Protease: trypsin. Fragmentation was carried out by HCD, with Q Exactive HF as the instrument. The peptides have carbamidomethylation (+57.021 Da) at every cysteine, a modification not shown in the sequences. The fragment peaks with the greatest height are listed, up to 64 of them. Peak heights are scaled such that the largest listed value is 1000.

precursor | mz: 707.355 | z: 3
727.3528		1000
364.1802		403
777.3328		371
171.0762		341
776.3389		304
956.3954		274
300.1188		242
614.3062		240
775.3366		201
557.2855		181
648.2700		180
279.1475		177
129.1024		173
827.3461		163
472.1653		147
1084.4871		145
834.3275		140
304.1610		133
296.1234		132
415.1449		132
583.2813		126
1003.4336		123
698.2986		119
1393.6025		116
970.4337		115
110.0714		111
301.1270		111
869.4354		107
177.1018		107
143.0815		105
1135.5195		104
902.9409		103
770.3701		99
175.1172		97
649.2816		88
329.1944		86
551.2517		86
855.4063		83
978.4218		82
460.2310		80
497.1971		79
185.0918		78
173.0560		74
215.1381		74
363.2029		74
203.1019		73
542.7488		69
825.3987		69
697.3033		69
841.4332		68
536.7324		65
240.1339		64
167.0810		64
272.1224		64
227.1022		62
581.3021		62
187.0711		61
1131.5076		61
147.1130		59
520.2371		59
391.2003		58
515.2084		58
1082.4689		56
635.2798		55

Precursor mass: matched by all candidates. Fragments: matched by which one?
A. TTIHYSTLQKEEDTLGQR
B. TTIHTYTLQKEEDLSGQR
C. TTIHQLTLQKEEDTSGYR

Option C. b and y ions matched to peaks: 3 for A, 3 for B and 10 for C.

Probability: 0.99
Identified fragments:
* 110.0714 = immonium H
* 175.1172 = y1
* 185.0918 = b2-H2O
* 203.1019 = b2
* 542.7488 = y9^2
* 581.3021 = b5
* 583.2813 = y5
* 698.2986 = y6
* 825.3987 = y14-H2O^2
* 827.3461 = y7
* 902.9409 = y15^2
* 956.3954 = y8
* 1084.4871 = y9